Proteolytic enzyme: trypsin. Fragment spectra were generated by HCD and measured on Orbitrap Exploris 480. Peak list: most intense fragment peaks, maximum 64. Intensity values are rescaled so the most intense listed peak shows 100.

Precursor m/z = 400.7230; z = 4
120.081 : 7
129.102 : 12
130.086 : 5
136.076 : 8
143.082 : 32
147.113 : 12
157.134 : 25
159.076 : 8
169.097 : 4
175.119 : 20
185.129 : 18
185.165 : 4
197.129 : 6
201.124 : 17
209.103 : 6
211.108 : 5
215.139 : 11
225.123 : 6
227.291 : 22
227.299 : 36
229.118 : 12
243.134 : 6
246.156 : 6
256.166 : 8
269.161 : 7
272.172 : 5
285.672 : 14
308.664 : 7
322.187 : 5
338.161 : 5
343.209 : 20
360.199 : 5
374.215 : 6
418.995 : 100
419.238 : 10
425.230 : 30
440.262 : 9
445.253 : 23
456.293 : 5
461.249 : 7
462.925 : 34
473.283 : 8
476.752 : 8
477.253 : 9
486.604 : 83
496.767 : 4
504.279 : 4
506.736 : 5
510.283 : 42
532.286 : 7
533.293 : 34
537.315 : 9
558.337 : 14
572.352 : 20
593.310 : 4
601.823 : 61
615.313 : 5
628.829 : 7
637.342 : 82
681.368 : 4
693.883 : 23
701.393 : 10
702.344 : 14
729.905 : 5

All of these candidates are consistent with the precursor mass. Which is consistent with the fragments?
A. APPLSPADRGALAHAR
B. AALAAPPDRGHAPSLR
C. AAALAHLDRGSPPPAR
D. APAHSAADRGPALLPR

The answer is AAALAHLDRGSPPPAR, option C.

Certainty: 99%
Explained peaks:
b2	143.08
internal AL-CO	157.13
internal PA	169.10
y1	175.12
internal AL	185.13
internal LD-CO	201.12
internal AH	209.10
internal LD	229.12
y2	246.16
internal AAL	256.17
y5^2	269.16
internal LAH	322.19
y3	343.21
y8^2	419.24
y12^3	425.23
y4	440.26
y13^3	462.93
y9^2	476.75
y9^2 isotope	477.25
y14^3	486.60
y15^3	510.28
b11^2	532.29
y10^2	533.29
y5	537.32
y11-NH3^2	593.31
y11^2	601.82
y12-NH3^2	628.83
y12^2	637.34
y7	681.37
y13^2	693.88